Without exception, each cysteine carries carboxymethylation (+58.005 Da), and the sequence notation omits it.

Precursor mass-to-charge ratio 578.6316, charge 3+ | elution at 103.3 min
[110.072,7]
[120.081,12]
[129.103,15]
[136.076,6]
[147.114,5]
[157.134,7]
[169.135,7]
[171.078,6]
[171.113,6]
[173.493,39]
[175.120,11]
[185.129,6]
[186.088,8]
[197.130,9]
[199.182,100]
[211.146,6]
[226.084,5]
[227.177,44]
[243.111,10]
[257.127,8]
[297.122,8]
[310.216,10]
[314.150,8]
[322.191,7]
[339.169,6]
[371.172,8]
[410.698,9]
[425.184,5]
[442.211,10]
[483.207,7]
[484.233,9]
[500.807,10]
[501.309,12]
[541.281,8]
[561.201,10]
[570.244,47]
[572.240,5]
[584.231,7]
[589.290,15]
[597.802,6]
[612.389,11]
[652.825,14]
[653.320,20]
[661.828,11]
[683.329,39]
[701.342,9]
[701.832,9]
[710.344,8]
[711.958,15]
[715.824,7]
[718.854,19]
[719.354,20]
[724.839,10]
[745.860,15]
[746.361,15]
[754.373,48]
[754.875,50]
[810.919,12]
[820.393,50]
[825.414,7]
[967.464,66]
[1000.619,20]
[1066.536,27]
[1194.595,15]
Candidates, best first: {"LLANQQVFHISCFR": "99%"}
Modifications: only the fixed ones; Intensity explained: 73%; Cleavages seen: 13 of 13; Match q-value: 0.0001; From protein: LIM domain and actin-binding protein 1 (LIMA1, Q9UHB6); Residues: 403-416; Organism: Homo sapiens; Residues whose order the peaks leave open: none
Ion assignments:
ion	m/z
Imm-H	110.072
Imm-F	120.081
y1	175.120
internal-AN	186.088
a2	199.182
b2	227.177
internal-NQ	243.111
internal-QQ	257.127
internal-ANQ	314.150
y2	322.191
internal-NQQ	371.172
y6 2+	410.698
internal-ANQQ	442.211
y3	483.207
y7 2+	484.233
y4	570.244
y9-NH3 2+	589.290
y9 2+	597.802
y10-H2O 2+	652.825
y10-NH3 2+	653.320
y10 2+	661.828
y5	683.329
y11-NH3 2+	710.344
y11 2+	718.854
y11 2+ isotope	719.354
y12-NH3 2+	745.860
y12-NH3 2+ isotope	746.361
y12 2+	754.373
y12 2+ isotope	754.875
y13 2+	810.919
y6	820.393
y7	967.464
y8	1066.536
y9	1194.595

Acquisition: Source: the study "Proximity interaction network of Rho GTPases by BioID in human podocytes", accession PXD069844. The sample originates from Homo sapiens. Sample details: material: immortalized podocytes, streptavidin pulldown; treatment: BioID bait Cdc42; genotype: wild type. The digest was prepared with trypsin. Acquisition instrument: Orbitrap Fusion.